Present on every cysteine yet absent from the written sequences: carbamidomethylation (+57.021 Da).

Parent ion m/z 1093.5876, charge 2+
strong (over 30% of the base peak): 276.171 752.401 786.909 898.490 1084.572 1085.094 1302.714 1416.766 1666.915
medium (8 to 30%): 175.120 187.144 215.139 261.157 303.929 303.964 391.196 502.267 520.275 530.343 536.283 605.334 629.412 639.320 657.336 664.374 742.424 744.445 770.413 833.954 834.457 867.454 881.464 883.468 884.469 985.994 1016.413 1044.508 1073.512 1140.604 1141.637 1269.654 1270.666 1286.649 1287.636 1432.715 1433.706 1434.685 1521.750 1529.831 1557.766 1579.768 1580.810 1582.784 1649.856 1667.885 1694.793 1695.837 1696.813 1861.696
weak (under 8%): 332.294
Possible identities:
#1 EYKVHINPNSLFDVQVKR	90%
Precursor error: -1.7 ppm
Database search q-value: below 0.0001
Measured neutral mass: 2185.161 Da
Peak identities:
175.120	y1
502.267	b4-H2O
520.275	b4
530.343	y4
629.412	y5
639.320	b5-H2O
657.336	b5
742.424	a6
744.445	y6
752.401	b6-H2O
770.413	b6
833.954	y14(2+)
834.457	y14(2+) iso1
884.469	b7
1084.572	prec-H2O(2+)
1085.094	prec-NH3(2+)
1302.714	y11
1416.766	y12
1529.831	y13
1557.766	b13
1649.856	y14-NH3
1666.915	y14
Apparently also in the isolation window: TIFKDFYELEPHKFQNK/2 at m/z 1092.56, with b2 215.139, y2 261.157, y4 536.283, b5 605.334, y7 898.490, b8 1044.508, y10 1269.654

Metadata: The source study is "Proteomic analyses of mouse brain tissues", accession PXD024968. The sample derives from Mus musculus. Proteolysis was carried out with trypsin. Acquisition details: instrument Q Exactive HF, fragmentation HCD.